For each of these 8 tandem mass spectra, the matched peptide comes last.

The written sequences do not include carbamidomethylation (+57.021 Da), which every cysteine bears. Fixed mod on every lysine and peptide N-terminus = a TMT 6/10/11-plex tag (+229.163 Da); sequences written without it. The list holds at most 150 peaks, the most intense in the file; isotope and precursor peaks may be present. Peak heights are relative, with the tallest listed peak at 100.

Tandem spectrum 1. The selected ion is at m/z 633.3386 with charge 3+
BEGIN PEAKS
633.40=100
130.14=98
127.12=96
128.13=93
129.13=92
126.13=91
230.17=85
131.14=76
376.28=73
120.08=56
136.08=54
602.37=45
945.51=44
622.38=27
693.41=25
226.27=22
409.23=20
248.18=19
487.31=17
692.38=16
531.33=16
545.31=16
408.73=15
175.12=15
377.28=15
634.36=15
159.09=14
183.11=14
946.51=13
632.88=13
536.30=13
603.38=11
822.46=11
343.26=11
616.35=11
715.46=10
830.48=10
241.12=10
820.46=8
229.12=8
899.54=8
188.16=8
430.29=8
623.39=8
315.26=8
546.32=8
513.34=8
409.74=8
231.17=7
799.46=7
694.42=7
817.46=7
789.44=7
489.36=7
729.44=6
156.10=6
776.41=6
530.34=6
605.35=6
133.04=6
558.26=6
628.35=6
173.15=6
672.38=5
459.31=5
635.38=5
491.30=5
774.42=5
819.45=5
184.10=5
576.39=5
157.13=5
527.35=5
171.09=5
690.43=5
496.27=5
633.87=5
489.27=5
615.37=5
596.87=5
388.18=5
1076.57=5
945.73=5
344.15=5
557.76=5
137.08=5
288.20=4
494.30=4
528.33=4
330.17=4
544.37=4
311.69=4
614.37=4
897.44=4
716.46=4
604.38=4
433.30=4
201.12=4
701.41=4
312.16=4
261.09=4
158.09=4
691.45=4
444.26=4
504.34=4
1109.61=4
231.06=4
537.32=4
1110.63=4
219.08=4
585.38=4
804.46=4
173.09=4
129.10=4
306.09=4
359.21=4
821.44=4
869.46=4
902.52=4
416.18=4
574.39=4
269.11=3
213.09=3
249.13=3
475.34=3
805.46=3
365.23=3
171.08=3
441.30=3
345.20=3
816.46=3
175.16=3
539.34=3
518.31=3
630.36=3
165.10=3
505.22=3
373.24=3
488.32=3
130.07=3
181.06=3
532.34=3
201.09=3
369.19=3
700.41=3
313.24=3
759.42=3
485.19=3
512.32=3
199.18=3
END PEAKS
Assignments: 376.28 y1 +K | 459.31 y2 +T(-h2o) | 622.38 y3 +Y | 311.69 y3^2 | 693.41 y4 +A | 822.46 y5 +E | 343.26 b1 +I | 430.29 b2 +S | 531.33 b3 +T | 602.37 b4 +A | 715.46 b5 +I | 830.48 b6 +D | 945.51 b7 +D | 1076.57 b8 +M | 441.30 y2-18 | 605.35 y3-17 | 804.46 y5-18 | 315.26 a1 | 344.15 internal IDD | 136.08 imm Y | 230.17 cleaved tag | 126.13 reporter | 127.12 reporter | 128.13 reporter | 129.13 reporter | 130.14 reporter | 131.14 reporter | 137.08 imm Y isotope | 231.17 cleaved tag isotope | 377.28 y1 isotope | 532.34 b3 isotope | 716.46 b5 isotope | 805.46 y5-18 isotope | 946.51 b7 isotope
Suggested sequence: ISTAIDDMEAYT(-h2o)K (fairly confident, 90%)
Modified residues: dehydration on T12 | Chemical formula: C78[13C]8H138N16[15N]2O27S | Monoisotopic mass: 1896.9909 Da | Cleavages seen: 12 of 12 | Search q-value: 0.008

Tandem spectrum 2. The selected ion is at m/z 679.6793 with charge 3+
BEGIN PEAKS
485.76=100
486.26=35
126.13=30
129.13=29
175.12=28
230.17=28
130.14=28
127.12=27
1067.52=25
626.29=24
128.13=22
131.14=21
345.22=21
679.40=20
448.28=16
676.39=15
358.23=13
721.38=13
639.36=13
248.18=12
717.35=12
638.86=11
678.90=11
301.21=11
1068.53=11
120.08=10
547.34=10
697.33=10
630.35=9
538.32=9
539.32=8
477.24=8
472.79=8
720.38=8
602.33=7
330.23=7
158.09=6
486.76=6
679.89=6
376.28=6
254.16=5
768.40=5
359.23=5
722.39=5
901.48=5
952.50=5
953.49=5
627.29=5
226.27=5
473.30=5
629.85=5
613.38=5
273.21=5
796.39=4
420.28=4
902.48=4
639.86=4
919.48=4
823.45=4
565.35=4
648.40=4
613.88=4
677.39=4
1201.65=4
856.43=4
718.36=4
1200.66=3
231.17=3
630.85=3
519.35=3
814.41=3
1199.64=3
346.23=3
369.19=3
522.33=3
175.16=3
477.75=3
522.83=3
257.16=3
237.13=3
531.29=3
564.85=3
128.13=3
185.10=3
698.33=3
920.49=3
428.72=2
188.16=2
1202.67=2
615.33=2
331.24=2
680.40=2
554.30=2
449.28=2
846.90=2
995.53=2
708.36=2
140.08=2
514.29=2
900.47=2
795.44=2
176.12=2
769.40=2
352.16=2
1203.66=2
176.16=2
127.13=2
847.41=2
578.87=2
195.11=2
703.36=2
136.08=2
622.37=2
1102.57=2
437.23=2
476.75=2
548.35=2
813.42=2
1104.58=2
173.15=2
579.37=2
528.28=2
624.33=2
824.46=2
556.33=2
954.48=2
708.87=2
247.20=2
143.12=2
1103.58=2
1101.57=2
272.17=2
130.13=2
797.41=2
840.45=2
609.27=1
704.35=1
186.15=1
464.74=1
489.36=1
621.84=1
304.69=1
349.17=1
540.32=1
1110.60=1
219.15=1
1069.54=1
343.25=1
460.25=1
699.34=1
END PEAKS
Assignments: 175.12 y1 +R | 345.22 y3 +AV | 460.25 y4 +D | 531.29 y5 +A | 602.33 y6 +A | 717.35 y7 +D | 437.23 y8^2 +R | 485.76 y9^2 +P | 301.21 b1 +A | 448.28 b2 +F | 547.34 b3 +V | 676.39 b4 +E | 823.45 b5 +F | 952.50 b6 +E | 1067.52 b7 +D | 846.90 b13^2 | 158.09 y1-17 | 257.16 y2-17 | 856.43 y8-17 | 428.72 y8-17^2 | 476.75 y9-18^2 | 477.24 y9-17^2 | 273.21 a1 | 420.28 a2 | 519.35 a3 | 254.16 internal PR | 369.19 internal DPR | 626.29 internal PRDAAD | 120.08 imm F | 230.17 cleaved tag | 126.13 reporter | 127.12 reporter | 127.13 reporter | 128.13 reporter | 128.13 reporter | 129.13 reporter | 130.13 reporter | 130.14 reporter | 131.14 reporter | 176.12 y1 isotope | 231.17 cleaved tag isotope | 346.23 y3 isotope | 449.28 b2 isotope | 477.75 y9-17^2 isotope | 486.26 y9^2 isotope | 486.76 y9^2 2nd isotope | 548.35 b3 isotope | 627.29 internal PRDAAD isotope | 677.39 b4 isotope | 718.36 y7 isotope | 824.46 b5 isotope | 847.41 b13^2 isotope | 1068.53 b7 isotope
Suggested sequence: AFVEFEDPRDAADAVR (confident, 99%)
Modified residues: only the fixed ones | Chemical formula: C87[13C]4H138N23[15N]O29 | Monoisotopic mass: 2036.0166 Da | Cleavages seen: 14 of 15 | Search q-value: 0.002 | Specificity: one end was not made by the enzyme

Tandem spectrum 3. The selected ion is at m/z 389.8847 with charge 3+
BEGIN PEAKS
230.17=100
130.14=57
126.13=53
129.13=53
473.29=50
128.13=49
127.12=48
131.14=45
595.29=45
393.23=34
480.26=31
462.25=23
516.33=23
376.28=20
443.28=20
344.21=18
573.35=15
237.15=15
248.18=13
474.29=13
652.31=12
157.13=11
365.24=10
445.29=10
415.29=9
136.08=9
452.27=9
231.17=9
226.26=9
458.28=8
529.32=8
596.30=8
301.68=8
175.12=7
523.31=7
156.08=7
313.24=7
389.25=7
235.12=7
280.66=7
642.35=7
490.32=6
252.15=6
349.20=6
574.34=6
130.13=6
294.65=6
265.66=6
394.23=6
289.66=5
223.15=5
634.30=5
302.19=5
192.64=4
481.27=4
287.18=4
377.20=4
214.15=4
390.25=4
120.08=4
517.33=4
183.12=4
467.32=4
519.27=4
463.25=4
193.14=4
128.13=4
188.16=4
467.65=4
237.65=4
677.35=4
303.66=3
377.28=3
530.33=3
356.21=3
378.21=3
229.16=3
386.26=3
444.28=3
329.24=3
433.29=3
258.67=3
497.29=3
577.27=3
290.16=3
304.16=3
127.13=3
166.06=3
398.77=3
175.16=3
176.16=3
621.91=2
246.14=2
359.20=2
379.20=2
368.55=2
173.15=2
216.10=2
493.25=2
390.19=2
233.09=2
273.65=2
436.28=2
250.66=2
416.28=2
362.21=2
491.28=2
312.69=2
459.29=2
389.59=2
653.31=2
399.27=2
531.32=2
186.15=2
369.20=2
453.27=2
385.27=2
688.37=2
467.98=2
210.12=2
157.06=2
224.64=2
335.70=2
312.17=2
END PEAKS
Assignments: 376.28 y1 +K | 445.29 y2 +S(-h2o) | 223.15 y2^2 | 516.33 y3 +A | 258.67 y3^2 | 573.35 y4 +G | 287.18 y4^2 | 688.37 y5 +D | 393.23 b1 +Y | 480.26 b2 +S | 595.29 b3 +D | 652.31 b4 +G | 214.15 y2-18^2 | 335.70 y5-18^2 | 379.20 y6-18^2 | 462.25 b2-18 | 577.27 b3-18 | 634.30 b4-18 | 365.24 a1 | 452.27 a2 | 136.08 imm Y | 230.17 cleaved tag | 126.13 reporter | 127.12 reporter | 127.13 reporter | 128.13 reporter | 128.13 reporter | 129.13 reporter | 130.13 reporter | 130.14 reporter | 131.14 reporter | 231.17 cleaved tag isotope | 394.23 b1 isotope | 453.27 a2 isotope | 481.27 b2 isotope | 517.33 y3 isotope | 596.30 b3 isotope | 653.31 b4 isotope
Suggested sequence: YSDGAS(-h2o)K (fairly confident, 90%)
Modified residues: dehydration on S6 | Chemical formula: C46[13C]8H84N10[15N]2O16 | Monoisotopic mass: 1166.6337 Da | Cleavages seen: 6 of 6 | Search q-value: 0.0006

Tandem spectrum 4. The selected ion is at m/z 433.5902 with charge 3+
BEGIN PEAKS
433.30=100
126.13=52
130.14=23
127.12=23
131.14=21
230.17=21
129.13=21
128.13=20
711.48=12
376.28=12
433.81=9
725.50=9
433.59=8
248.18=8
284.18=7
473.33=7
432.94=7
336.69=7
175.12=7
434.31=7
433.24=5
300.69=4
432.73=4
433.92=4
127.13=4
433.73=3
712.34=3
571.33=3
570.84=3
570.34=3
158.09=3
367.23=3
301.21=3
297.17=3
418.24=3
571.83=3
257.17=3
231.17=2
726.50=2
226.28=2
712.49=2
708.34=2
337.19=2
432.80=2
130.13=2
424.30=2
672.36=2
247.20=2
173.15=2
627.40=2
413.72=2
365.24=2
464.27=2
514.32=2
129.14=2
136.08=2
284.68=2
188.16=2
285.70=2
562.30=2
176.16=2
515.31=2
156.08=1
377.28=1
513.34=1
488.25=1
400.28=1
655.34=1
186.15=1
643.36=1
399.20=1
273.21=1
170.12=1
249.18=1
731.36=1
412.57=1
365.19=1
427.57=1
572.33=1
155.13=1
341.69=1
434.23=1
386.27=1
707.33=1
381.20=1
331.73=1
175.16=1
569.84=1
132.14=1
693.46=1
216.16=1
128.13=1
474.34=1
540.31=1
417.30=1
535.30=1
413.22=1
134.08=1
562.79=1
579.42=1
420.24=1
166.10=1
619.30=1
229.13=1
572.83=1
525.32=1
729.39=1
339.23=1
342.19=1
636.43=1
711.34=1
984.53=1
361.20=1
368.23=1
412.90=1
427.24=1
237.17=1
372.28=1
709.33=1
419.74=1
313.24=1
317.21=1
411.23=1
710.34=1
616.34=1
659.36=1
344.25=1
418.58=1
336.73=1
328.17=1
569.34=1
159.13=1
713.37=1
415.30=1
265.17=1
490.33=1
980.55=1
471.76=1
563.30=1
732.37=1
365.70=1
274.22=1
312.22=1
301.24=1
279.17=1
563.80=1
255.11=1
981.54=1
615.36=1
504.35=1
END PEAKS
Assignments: 376.28 y1 +K | 473.33 y2 +P | 237.17 y2^2 | 285.70 y3^2 +P | 627.40 y4 +G | 386.27 b1 +R | 279.17 b3^2 +GN | 672.36 b4 +N(deam) | 336.69 b4^2 | 729.39 b5 +G | 365.19 b5^2 | 413.72 b6^2 +P | 540.31 b3-17 | 655.34 b4-17 | 328.17 b4-17^2 | 415.30 a2 | 433.59 precursor^3 | 230.17 cleaved tag | 126.13 reporter | 127.12 reporter | 127.13 reporter | 128.13 reporter | 128.13 reporter | 129.13 reporter | 129.14 reporter | 130.13 reporter | 130.14 reporter | 131.14 reporter | 132.14 reporter isotope | 231.17 cleaved tag isotope | 337.19 b4^2 isotope | 377.28 y1 isotope
Suggested sequence: RGNN(deam)GPPK (fairly confident, 95%)
Modified residues: deamidation on N4 | Chemical formula: C50[13C]8H97N15[15N]2O16 | Monoisotopic mass: 1297.7508 Da | Cleavages seen: 6 of 7 | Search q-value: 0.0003

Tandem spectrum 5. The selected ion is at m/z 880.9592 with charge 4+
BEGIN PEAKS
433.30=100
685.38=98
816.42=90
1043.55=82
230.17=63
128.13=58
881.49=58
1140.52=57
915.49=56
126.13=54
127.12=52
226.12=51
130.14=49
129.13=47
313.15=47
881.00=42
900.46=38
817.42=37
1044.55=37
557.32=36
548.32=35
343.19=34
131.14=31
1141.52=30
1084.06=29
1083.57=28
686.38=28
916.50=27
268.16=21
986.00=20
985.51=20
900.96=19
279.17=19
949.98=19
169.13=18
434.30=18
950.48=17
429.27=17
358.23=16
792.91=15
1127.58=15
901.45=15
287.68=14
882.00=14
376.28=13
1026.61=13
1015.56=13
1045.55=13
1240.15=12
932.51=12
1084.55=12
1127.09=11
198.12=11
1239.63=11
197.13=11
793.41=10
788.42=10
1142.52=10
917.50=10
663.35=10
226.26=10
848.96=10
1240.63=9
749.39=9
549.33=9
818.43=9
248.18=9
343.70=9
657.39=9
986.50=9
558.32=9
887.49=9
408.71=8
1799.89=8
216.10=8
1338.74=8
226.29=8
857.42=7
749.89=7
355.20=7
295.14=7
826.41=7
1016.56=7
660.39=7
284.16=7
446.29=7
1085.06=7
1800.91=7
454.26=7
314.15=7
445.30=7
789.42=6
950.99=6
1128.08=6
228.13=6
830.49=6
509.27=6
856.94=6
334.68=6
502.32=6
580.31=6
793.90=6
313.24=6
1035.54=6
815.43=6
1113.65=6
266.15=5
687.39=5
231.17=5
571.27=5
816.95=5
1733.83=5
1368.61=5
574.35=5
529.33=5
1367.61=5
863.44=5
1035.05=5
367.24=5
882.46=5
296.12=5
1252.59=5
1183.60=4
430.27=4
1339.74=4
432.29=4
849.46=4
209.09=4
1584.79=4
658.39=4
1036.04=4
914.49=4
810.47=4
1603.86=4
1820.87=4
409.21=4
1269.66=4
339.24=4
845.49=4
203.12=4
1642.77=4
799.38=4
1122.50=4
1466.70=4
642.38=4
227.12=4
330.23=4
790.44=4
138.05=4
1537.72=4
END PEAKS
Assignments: 376.28 y1 +K | 433.30 y2 +G | 548.32 y3 +N(deam) | 663.35 y4 +D | 826.41 y5 +Y | 1140.52 y8 +PGC | 749.39 y9^2 +K | 1584.79 y10 +S | 792.91 y10^2 | 856.94 y11^2 +Q | 1799.89 y12 +S | 900.46 y12^2 | 949.98 y13^2 +V | 985.51 y14^2 +A | 1035.05 y15^2 +V | 1083.57 y16^2 +P | 1127.09 y17^2 +S | 1239.63 y19^2 +PQ | 358.23 b1 +Q | 429.27 b2 +A | 557.32 b3 +Q | 685.38 b4 +Q | 816.42 b5 +M | 915.49 b6 +V | 1043.55 b7 +Q | 266.15 y3-17^2 | 1122.50 y8-18 | 330.23 a1 | 529.33 a3 | 657.39 a4 | 788.42 a5 | 1015.56 a7 | 169.13 internal PV-28 | 197.13 internal PV | 198.12 internal QP-28 | 216.10 internal QS | 226.12 internal QP | 228.13 internal VQ | 268.16 internal PVA | 284.16 internal SPV | 295.14 internal PQS-18 | 313.15 internal PQS | 355.20 internal SPVA | 367.24 internal PVAV | 445.30 internal SK | 454.26 internal PVAVS | 509.27 internal PQSPV | 580.31 internal PQSPVA | 660.39 internal SQSK | 230.17 cleaved tag | 126.13 reporter | 127.12 reporter | 128.13 reporter | 129.13 reporter | 130.14 reporter | 131.14 reporter | 227.12 internal QP isotope | 231.17 cleaved tag isotope | 314.15 internal PQS isotope | 430.27 b2 isotope | 434.30 y2 isotope | 549.33 y3 isotope | 558.32 b3 isotope | 658.39 a4 isotope | 686.38 b4 isotope | 687.39 b4 2nd isotope | 749.89 y9^2 isotope | 789.42 a5 isotope | 793.41 y10^2 isotope | 817.42 b5 isotope | 818.43 b5 2nd isotope | 900.96 y12^2 isotope | 901.45 y12^2 2nd isotope | 916.50 b6 isotope | 917.50 b6 2nd isotope | 950.48 y13^2 isotope | 950.99 y13^2 2nd isotope | 986.00 y14^2 isotope | 986.50 y14^2 2nd isotope | 1016.56 a7 isotope | 1044.55 b7 isotope | 1141.52 y8 isotope | 1142.52 y8 2nd isotope | 1240.15 y19^2 isotope
Suggested sequence: QAQQMVQPQSPVAVSQSKPGCYDN(deam)GK (confident, 99%)
Modified residues: deamidation on N24 | Chemical formula: C142[13C]12H249N38[15N]3O48S2 | Monoisotopic mass: 3519.8059 Da | Cleavages seen: 22 of 25 | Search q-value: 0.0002

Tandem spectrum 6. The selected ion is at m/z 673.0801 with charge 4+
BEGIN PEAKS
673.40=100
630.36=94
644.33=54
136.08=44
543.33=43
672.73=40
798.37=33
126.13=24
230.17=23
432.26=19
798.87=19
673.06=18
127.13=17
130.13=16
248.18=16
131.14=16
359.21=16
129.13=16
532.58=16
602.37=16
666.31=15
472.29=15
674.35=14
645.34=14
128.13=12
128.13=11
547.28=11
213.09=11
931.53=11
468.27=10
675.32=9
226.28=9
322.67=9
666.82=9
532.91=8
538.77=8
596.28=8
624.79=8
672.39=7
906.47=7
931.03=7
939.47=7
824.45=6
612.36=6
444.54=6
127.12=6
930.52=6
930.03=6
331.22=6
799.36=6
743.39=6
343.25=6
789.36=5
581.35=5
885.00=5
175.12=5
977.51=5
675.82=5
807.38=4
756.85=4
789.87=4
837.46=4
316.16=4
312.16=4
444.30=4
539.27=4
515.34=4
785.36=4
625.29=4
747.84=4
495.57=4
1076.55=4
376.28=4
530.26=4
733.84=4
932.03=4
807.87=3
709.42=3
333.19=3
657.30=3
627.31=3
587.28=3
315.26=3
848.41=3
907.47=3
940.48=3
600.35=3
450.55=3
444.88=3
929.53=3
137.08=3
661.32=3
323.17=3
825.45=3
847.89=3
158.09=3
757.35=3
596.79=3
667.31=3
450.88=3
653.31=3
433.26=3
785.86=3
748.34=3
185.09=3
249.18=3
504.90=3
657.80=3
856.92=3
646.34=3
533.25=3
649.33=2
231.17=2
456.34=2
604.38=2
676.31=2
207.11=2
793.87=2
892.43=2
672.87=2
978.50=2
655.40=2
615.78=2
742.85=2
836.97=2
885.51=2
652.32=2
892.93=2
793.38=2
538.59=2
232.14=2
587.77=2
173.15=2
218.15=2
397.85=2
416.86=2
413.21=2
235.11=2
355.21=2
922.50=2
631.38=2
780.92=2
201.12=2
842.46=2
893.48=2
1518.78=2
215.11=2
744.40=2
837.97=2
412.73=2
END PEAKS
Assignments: 175.12 y1 +R | 232.14 y2 +G | 333.19 y3 +T | 432.26 y4 +V | 547.28 y5 +D | 644.33 y6 +P | 322.67 y6^2 | 906.47 y8 +YV | 977.51 y9 +A | 331.22 b1 +T | 468.27 b2 +H | 581.35 b3 +I | 709.42 b4 +Q | 355.21 b4^2 | 824.45 b5 +D | 412.73 b5^2 | 939.47 b6 +N(deam) | 538.77 b7^2 +H | 596.28 b8^2 +D | 397.85 b8^3 | 624.79 b9^2 +G | 416.86 b9^3 | 675.32 b10^2 +T | 450.55 b10^3 | 756.85 b11^2 +Y | 504.90 b11^3 | 807.38 b12^2 +T | 538.59 b12^3 | 856.92 b13^2 +V | 892.43 b14^2 +A | 158.09 y1-17 | 215.11 y2-17 | 316.16 y3-17 | 530.26 y5-17 | 627.31 y6-17 | 587.28 b8-18^2 | 587.77 b8-17^2 | 615.78 b9-18^2 | 666.31 b10-18^2 | 747.84 b11-18^2 | 798.37 b12-18^2 | 847.89 b13-18^2 | 848.41 b13-17^2 | 185.09 internal PD-28 | 201.12 internal TV | 207.11 internal AY-28 | 213.09 internal PD | 235.11 internal AY | 312.16 internal VPD | 136.08 imm Y | 230.17 cleaved tag | 126.13 reporter | 127.12 reporter | 127.13 reporter | 128.13 reporter | 128.13 reporter | 129.13 reporter | 130.13 reporter | 131.14 reporter | 137.08 imm Y isotope | 231.17 cleaved tag isotope | 323.17 y6^2 isotope | 433.26 y4 isotope | 450.88 b10^3 isotope | 539.27 b7^2 isotope | 596.79 b8^2 isotope | 625.29 b9^2 isotope | 645.34 y6 isotope | 646.34 y6 2nd isotope | 666.82 b10-18^2 isotope | 675.82 b10^2 isotope | 676.31 b10^2 2nd isotope | 748.34 b11-18^2 isotope | 757.35 b11^2 isotope | 798.87 b12-18^2 isotope | 799.36 b12-18^2 2nd isotope | 807.87 b12^2 isotope | 825.45 b5 isotope | 892.93 b14^2 isotope | 907.47 y8 isotope
Suggested sequence: THIQDN(deam)HDGTYTVAYVPDVTGR (confident, 98%)
Modified residues: deamidation on N6 | Chemical formula: C114[13C]4H178N31[15N]O40 | Monoisotopic mass: 2688.2983 Da | Cleavages seen: 20 of 21 | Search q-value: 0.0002

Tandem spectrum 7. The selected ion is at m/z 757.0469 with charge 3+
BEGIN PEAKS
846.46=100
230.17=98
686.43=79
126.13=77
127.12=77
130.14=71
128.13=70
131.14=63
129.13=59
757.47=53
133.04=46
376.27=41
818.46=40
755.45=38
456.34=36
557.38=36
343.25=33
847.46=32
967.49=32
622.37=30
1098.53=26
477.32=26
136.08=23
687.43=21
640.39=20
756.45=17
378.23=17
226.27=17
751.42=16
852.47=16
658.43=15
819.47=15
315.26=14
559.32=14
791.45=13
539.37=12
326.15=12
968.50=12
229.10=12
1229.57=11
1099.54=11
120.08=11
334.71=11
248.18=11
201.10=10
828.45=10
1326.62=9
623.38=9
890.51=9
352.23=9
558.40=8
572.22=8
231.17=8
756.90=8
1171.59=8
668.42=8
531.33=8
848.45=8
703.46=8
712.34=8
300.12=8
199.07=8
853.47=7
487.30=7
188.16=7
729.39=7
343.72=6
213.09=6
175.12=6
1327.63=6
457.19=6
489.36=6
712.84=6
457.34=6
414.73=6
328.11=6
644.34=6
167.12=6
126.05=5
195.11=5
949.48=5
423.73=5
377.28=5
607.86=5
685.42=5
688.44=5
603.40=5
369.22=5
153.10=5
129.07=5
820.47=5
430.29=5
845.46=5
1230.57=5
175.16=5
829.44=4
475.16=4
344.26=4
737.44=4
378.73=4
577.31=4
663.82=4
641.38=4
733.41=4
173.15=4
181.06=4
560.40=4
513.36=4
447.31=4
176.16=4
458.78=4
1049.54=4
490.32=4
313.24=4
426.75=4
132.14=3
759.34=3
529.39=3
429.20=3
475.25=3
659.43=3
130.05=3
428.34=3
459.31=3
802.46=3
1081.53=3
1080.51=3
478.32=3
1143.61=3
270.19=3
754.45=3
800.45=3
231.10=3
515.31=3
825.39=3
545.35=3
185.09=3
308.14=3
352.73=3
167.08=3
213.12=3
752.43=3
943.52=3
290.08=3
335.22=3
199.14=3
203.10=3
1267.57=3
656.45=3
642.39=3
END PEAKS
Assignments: 376.27 y1 +K | 477.32 y2 +T | 640.39 y3 +Y | 751.42 y4 +E(-h2o) | 852.47 y5 +T | 967.49 y6 +D | 1098.53 y7 +M | 1229.57 y8 +M | 1326.62 y9 +P | 663.82 y9^2 | 712.34 y10^2 +P | 343.25 b1 +L | 456.34 b2 +L | 557.38 b3 +T | 686.43 b4 +E | 846.46 b5 +C | 943.52 b6 +P | 1171.59 b8 +PM | 459.31 y2-18 | 622.37 y3-18 | 733.41 y4-18 | 949.48 y6-18 | 475.25 y6-18^2 | 1080.51 y7-18 | 539.37 b3-18 | 668.42 b4-18 | 828.45 b5-18 | 315.26 a1 | 428.34 a2 | 529.39 a3 | 658.43 a4 | 818.46 a5 | 1143.61 a8 | 167.12 internal PP-28 | 185.09 internal TE(-h2o)-28 | 195.11 internal PP | 201.10 internal PM-28 | 203.10 internal TE-28 | 213.09 internal TE(-h2o) | 229.10 internal PM | 231.10 internal TE | 290.08 internal EC | 326.15 internal PPM | 328.11 internal DTE(-h2o) | 457.19 internal PPMM | 475.16 internal PMMD | 572.22 internal PPMMD | 133.04 imm C(cam) | 136.08 imm Y | 230.17 cleaved tag | 126.13 reporter | 127.12 reporter | 128.13 reporter | 129.13 reporter | 130.14 reporter | 131.14 reporter | 132.14 reporter isotope | 231.17 cleaved tag isotope | 344.26 b1 isotope | 377.28 y1 isotope | 457.34 b2 isotope | 478.32 y2 isotope | 623.38 y3-18 isotope | 687.43 b4 isotope | 712.84 y10^2 isotope | 752.43 y4 isotope | 819.47 a5 isotope | 820.47 a5 2nd isotope | 829.44 b5-18 isotope | 847.46 b5 isotope | 853.47 y5 isotope | 968.50 y6 isotope | 1081.53 y7-18 isotope | 1099.54 y7 isotope | 1230.57 y8 isotope | 1327.63 y9 isotope
Suggested sequence: LLTECPPMMDTE(-h2o)YTK (fairly confident, 85%) / LLTECPPMMDT(-h2o)EYTK (doubtful, 5%)
Same sequence; the site is what is uncertain.
Modified residues: dehydration on E12 | Chemical formula: C94[13C]8H163N19[15N]2O30S3 | Monoisotopic mass: 2268.1246 Da | Cleavages seen: 14 of 14 | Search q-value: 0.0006

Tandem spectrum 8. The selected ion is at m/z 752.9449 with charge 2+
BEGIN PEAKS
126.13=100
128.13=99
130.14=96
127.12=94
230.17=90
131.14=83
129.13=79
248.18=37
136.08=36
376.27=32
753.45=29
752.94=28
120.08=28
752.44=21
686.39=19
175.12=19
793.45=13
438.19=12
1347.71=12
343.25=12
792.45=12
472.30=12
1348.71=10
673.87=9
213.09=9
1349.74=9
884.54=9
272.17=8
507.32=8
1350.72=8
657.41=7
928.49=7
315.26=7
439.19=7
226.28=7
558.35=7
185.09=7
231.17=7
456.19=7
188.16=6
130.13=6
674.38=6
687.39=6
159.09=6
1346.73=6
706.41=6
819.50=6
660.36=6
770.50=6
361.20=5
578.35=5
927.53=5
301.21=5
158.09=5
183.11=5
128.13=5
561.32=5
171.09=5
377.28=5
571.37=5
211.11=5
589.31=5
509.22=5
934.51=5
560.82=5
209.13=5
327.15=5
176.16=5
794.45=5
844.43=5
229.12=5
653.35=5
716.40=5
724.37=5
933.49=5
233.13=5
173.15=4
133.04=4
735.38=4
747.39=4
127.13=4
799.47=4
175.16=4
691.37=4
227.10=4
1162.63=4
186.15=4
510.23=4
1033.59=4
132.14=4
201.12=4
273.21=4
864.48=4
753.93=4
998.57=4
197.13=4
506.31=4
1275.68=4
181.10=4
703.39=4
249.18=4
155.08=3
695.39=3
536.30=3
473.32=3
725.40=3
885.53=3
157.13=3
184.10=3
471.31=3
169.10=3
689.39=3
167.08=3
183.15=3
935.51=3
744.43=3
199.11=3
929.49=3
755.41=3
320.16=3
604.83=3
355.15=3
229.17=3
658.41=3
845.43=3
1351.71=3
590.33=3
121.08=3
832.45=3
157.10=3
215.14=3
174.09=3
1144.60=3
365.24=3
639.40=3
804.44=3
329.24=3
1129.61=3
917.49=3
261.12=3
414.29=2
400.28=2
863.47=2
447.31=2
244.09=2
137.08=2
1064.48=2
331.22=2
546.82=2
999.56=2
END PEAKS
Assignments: 376.27 y1 +K | 507.32 y2 +M | 578.35 y3 +A | 706.41 y4 +Q | 819.50 y5 +L | 934.51 y6 +N(deam) | 1033.59 y7 +V | 1162.63 y8 +E | 343.25 b1 +L | 472.30 b2 +E | 571.37 b3 +V | 686.39 b4 +N(deam) | 799.47 b5 +L | 927.53 b6 +Q | 998.57 b7 +A | 1129.61 b8 +M | 561.32 y3-17 | 689.39 y4-17 | 917.49 y6-17 | 1144.60 y8-18 | 315.26 a1 | 744.43 precursor-17^2 | 752.94 precursor^2 | 230.17 cleaved tag | 126.13 reporter | 127.12 reporter | 127.13 reporter | 128.13 reporter | 128.13 reporter | 129.13 reporter | 130.13 reporter | 130.14 reporter | 131.14 reporter | 132.14 reporter isotope | 231.17 cleaved tag isotope | 377.28 y1 isotope | 687.39 b4 isotope | 753.45 precursor^2 isotope
Suggested sequence: LEVN(deam)LQAMK (confident, 99%)
Modified residues: deamidation on N4 | Chemical formula: C61[13C]8H119N13[15N]2O19S | Monoisotopic mass: 1503.8736 Da | Cleavages seen: 8 of 8 | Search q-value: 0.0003

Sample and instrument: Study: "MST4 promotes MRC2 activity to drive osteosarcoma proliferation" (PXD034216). The specimen is from Homo sapiens. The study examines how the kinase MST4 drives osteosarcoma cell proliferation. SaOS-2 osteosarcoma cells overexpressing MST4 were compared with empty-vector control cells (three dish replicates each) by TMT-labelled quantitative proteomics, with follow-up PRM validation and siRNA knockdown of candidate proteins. The sample: strain: SaOS-2; material: osteosarcoma cells; tmt mix: MST4 overexpression and empty vector control, three replicates each. Cleaved with trypsin. For these measurements the instrument was Orbitrap Fusion and fragmentation was done by HCD.